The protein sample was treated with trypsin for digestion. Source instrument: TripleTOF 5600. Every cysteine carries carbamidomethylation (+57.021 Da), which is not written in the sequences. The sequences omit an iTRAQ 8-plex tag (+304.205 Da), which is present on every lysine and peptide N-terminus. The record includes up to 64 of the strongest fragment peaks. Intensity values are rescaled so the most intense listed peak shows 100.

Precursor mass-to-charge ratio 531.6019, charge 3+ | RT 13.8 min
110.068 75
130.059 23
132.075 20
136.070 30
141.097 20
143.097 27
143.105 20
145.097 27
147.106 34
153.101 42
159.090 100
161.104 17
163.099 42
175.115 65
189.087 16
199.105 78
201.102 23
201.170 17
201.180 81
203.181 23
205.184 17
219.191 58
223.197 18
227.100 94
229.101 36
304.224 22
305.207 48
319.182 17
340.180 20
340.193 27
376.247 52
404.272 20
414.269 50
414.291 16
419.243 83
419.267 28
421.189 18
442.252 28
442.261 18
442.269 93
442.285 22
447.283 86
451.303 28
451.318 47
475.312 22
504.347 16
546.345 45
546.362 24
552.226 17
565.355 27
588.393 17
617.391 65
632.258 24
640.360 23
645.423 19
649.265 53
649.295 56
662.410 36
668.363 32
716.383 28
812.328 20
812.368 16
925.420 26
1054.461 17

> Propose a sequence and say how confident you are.
HPELYPMMDR [99%]

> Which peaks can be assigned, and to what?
[(110.068, "immonium H"), (175.115, "y1"), (414.269, "a1"), (421.189, "y3"), (442.269, "b1"), (552.226, "y4"), (632.258, "y5-NH3"), (640.360, "a3"), (649.265, "y5"), (668.363, "b3"), (812.328, "y6"), (925.420, "y7"), (1054.461, "y8")]

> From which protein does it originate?
Patatin (Ahy_Scaffold1g107416, A0A444WVN5), residues 231 to 240.

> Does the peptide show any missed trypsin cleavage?
Count: 0.

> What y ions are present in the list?
y1, y3, y4, y5, y6, y7 and y8.

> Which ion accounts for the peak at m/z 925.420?
The ion y7 gives the peak at m/z 925.420; it corresponds to the last 7 residues (LYPMMDR), charge 1+.